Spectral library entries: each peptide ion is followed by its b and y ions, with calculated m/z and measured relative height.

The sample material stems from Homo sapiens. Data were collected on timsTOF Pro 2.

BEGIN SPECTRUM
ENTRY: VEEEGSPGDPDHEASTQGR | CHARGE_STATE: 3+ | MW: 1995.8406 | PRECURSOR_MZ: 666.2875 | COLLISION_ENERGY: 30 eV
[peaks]
[229.12,60.3] = b2
[231.13,49.3] = y4 2+
[358.16,33.6] = b3
[443.21,34.9] = y8 2+
[487.20,26.7] = b4
[500.73,31.5] = y9 2+
[544.22,7.5] = b5
[548.28,15.8] = y5
[549.25,100.0] = y10 2+
[606.77,28.8] = y11 2+
[619.32,6.8] = y6
[631.26,6.8] = b6
[635.28,15.8] = y12 2+
[683.80,90.4] = y13 2+
[689.77,31.5] = b13 2+
[727.32,16.4] = y14 2+
[728.31,52.7] = b7
[748.36,17.8] = y7
[755.83,51.4] = y15 2+
[768.81,17.1] = b15 2+
[820.35,32.2] = y16 2+
[884.87,53.4] = y17 2+
[885.42,14.4] = y8
[900.36,18.5] = b9
[949.39,32.2] = y18 2+
[1097.50,13.7] = y10
[1212.52,6.8] = y11
[1269.55,6.8] = y12
END SPECTRUM

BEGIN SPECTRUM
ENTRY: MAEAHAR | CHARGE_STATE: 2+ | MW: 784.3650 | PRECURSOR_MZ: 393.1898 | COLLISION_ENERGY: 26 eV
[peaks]
[332.13,60.0] = b3
[383.21,54.4] = y3
[454.25,63.3] = y4
[583.29,100.0] = y5
[654.33,68.9] = y6
END SPECTRUM

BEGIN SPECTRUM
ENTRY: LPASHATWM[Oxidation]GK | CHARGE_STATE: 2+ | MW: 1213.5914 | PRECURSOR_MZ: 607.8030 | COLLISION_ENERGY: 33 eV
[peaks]
[282.18,94.1] = b3
[351.17,100.0] = y3
[369.21,52.9] = b4
[506.27,66.7] = b5
[537.25,88.2] = y4
[577.31,94.1] = b6
[638.30,23.5] = y5
[678.36,49.0] = b7
[709.33,84.3] = y6
[846.39,39.2] = y7
[933.42,74.5] = y8
[1004.46,51.0] = y9
[1011.47,21.6] = b9
[1101.51,19.6] = y10
END SPECTRUM

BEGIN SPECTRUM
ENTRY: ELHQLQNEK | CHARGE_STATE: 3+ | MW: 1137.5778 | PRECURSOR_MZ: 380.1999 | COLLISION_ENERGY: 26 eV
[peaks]
[276.16,50.0] = y2
[316.17,39.8] = y5 2+
[380.19,100.0] = b3
[390.20,31.3] = y3
[448.73,75.4] = y7 2+
[518.26,9.3] = y4
[621.34,23.7] = b5
[631.34,39.0] = y5
[759.40,9.3] = y6
END SPECTRUM

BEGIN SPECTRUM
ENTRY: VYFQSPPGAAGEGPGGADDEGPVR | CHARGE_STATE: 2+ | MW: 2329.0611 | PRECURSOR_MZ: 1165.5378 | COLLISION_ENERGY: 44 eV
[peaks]
[263.14,14.2] = b2
[274.19,20.4] = y2
[371.24,12.0] = y3
[410.21,18.2] = b3
[428.26,26.2] = y4
[538.27,43.3] = b4
[557.30,48.4] = y5
[625.30,100.0] = b5
[672.33,25.8] = y6
[722.35,16.0] = b6
[787.36,31.3] = y7
[819.40,11.6] = b7
[858.40,12.4] = y8
[876.43,22.2] = b8
[915.42,21.5] = y9
[947.46,28.7] = b9
[972.44,4.0] = y10
[1018.50,26.5] = b10
[1069.49,32.7] = y11
[1075.52,7.3] = b11
[1126.51,32.0] = y12
[1204.56,16.4] = b12
[1255.55,16.7] = y13
[1261.58,17.1] = b13
[1312.58,8.7] = y14
[1383.61,21.5] = y15
[1511.67,4.4] = y17
END SPECTRUM

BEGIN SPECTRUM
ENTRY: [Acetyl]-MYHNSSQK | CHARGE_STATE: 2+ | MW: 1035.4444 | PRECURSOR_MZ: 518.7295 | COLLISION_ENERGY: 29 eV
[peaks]
[275.17,43.8] = y2
[337.12,76.6] = b2
[362.20,43.8] = y3
[449.24,48.4] = y4
[474.18,17.2] = b3
[563.28,50.0] = y5
[588.22,17.2] = b4
[675.26,43.8] = b5
[700.34,100.0] = y6
[762.29,65.6] = b6
[863.40,70.3] = y7
[890.35,34.4] = b7
END SPECTRUM

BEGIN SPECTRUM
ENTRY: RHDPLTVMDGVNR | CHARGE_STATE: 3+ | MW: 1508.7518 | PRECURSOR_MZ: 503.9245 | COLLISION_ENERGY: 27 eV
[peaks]
[346.16,90.6] = y6 2+
[360.69,87.5] = b6 2+
[409.19,18.8] = b3
[410.23,98.4] = b7 2+
[445.25,100.0] = y4
[506.25,78.1] = b4
[560.28,85.9] = y5
[619.33,62.5] = b5
[691.32,17.2] = y6
[720.38,40.6] = b6
[790.39,67.2] = y7
[819.45,17.2] = b7
[891.44,90.6] = y8
END SPECTRUM

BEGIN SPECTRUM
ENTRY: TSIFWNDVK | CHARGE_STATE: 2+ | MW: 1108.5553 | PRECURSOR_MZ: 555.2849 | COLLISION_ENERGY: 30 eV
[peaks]
[246.18,28.1] = y2
[302.17,30.6] = b3
[361.21,14.6] = y3
[449.24,11.2] = b4
[475.25,66.0] = y4
[635.32,14.6] = b5
[661.33,100.0] = y5
[808.40,76.7] = y6
[921.48,39.3] = y7
[963.46,9.7] = b8
[1008.51,6.3] = y8
END SPECTRUM